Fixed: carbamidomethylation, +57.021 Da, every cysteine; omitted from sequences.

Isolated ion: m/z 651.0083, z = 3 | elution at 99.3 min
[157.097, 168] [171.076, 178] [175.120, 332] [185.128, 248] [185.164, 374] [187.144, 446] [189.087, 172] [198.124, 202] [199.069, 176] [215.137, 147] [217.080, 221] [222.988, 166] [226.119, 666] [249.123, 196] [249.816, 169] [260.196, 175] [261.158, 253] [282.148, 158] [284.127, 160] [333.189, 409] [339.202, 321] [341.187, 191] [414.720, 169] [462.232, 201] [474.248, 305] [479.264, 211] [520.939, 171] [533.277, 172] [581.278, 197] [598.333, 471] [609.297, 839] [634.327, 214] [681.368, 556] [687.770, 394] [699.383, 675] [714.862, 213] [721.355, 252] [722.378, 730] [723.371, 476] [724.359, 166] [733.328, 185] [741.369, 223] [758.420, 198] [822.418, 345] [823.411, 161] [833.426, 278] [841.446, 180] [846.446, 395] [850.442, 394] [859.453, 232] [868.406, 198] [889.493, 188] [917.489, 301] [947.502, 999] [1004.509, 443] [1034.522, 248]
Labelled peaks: 175.12 (y1 +R) | 333.19 (y3 +AS) | 462.23 (y4 +E) | 609.30 (y5 +F) | 722.38 (y6 +L) | 850.44 (y7 +Q) | 947.50 (y8 +P) | 474.25 (y8++) | 1034.52 (y9 +S) | 598.33 (b6) | 699.38 (b7 +T) | 846.45 (b8 +F) | 917.49 (b9 +A) | 1004.51 (b10 +S) | 833.43 (y7-NH3) | 681.37 (b7-H2O) | 341.19 (b7-H2O++) | 414.72 (b8-H2O++) | 889.49 (a9) | 185.13 (int(AL)) | 198.12 (int(PQ-CO)) | 226.12 (int(PQ)) | 249.12 (int(TF)) | 261.16 (int(LF)) | 339.20 (int(PQL))
Plausible peptides:
* RGEALATFASPQLFEASR (99%)
Modified residues: none | Theoretical neutral mass: 1949.9959 Da | Explained intensity: 59% | Backbone bonds with an ion: 11 of 17 | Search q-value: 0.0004 | Source protein: Heavy metal cation tricomponent efflux membrane fusion protein NimB (CzcB-like) (nimB, Q1LBD5) | Position in protein: 98-115 | Precursor neutral mass: 1950.003 Da | Order not shown by the fragments: R1-A6, A16-S17

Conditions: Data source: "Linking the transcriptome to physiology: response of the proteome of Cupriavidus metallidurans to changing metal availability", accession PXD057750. Source organism: Cupriavidus metallidurans CH34. Sample conditions: medium: Tris-buffered mineral salt medium with sodium gluconate. The sample was digested using trypsin. MS2 spectra: HCD, acquired on Orbitrap Exploris 480.